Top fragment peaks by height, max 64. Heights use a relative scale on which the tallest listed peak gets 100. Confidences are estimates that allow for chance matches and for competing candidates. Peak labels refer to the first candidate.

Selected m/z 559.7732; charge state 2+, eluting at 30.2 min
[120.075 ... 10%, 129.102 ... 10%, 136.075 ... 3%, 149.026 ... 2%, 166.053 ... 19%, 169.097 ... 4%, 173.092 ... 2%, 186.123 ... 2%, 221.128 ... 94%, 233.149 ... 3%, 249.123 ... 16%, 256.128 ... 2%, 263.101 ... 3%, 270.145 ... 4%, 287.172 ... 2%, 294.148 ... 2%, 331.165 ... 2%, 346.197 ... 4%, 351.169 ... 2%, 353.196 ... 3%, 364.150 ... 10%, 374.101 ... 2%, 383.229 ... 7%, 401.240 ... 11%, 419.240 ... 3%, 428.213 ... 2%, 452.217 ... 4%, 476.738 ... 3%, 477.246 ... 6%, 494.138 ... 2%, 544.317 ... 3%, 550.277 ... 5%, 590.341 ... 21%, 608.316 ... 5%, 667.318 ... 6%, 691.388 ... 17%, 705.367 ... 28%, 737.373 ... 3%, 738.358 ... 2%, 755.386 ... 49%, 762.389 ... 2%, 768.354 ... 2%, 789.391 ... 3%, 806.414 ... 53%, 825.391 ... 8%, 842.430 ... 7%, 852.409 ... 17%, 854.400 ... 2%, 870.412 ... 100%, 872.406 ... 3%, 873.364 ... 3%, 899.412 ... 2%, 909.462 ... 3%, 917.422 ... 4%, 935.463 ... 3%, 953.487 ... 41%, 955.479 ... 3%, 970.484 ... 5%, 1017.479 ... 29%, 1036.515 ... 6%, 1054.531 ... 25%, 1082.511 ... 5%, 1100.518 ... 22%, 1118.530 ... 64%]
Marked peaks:
166.053 → y1
294.148 → y2
351.169 → y3
452.217 → y4
608.316 → y5
755.386 → y6
870.412 → y7
1017.479 → y8
249.123 → b2
364.150 → b3
667.318 → b5
825.391 → b7
953.487 → b8
477.246 → b8++
287.172 → y3-CH4SO
544.317 → y5-CH4SO
691.388 → y6-CH4SO
737.373 → y6-H2O
738.358 → y6-NH3
806.414 → y7-CH4SO
852.409 → y7-H2O
935.463 → b8-H2O
221.128 → a2
1118.530 → p
186.123 → internal-GK
263.101 → internal-FD
Top hit: TFDFRTGKM[Oxidation] - very strong, 99%
Calculated monoisotopic mass: 1117.5226 Da; Precursor mass error: +8.2 ppm; Share of listed intensity explained: 71%; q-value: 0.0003; From protein: Methyl-CpG-binding domain protein 3 (MBD3, O95983); Taxon: Homo sapiens

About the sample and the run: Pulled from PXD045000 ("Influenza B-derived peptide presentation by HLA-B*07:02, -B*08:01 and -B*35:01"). Sample organism: Homo sapiens. Conditions of this sample: strain: C1R.B*35:01; material: B-lymphoblastoid cells; genotype: transfected with HLA-B*35:01; treatment: uninfected; extract: HLA class I peptides immunopurified with W6/32 antibody; fraction: pool 8. No enzymatic digestion preceded the measurement of these peptides. Data acquired on Q Exactive.